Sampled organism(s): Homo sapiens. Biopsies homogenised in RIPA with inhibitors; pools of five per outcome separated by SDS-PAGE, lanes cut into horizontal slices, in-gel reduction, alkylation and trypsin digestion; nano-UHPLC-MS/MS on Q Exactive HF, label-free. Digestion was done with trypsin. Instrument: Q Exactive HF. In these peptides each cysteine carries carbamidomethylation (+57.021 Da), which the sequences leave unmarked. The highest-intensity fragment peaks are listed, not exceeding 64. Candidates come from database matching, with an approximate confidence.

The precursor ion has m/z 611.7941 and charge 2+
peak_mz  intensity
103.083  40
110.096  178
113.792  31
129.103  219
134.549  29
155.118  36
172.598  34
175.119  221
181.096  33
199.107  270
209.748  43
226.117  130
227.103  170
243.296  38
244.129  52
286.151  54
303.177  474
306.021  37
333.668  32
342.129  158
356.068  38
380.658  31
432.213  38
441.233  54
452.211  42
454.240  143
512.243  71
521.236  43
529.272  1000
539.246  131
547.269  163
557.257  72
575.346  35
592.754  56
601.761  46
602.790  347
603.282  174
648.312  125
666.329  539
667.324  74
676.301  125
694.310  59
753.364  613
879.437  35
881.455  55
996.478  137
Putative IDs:
1) [Delta:H(2)C(2)]-EADKSHPEQR | 90%
Calculated monoisotopic mass: 1221.5738 Da
Precursor mass error: -0.1 ppm
Bonds covered: 8 of 9
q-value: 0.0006
Protein match: Na(+)/H(+) exchange regulatory cofactor NHE-RF1 (NHERF1, O14745)
Position in protein: 139-148
Organism: Homo sapiens
Measured neutral mass: 1221.574 Da
Stretches of unproven order: E1-A2
Peak identities:
* 175.12 = y1 +R
* 303.18 = y2 +Q
* 432.21 = y3 +E
* 529.27 = y4 +P
* 666.33 = y5 +H
* 333.67 = y5²⁺
* 753.36 = y6 +S
* 881.46 = y7 +K
* 441.23 = y7²⁺
* 996.48 = y8 +D
* 227.10 = b2 +[Delta:H(2)C(2)]-EA
* 342.13 = b3 +D
* 557.26 = b5 +KS
* 694.31 = b6 +H
* 286.15 = y2-NH3
* 512.24 = y4-NH3
* 648.31 = y5-H2O
* 452.21 = b4-H2O
* 539.25 = b5-H2O
* 676.30 = b6-H2O
* 199.11 = a2
* 602.79 = parent-H2O²⁺
* 603.28 = parent-NH3²⁺
* 244.13 = internal-DK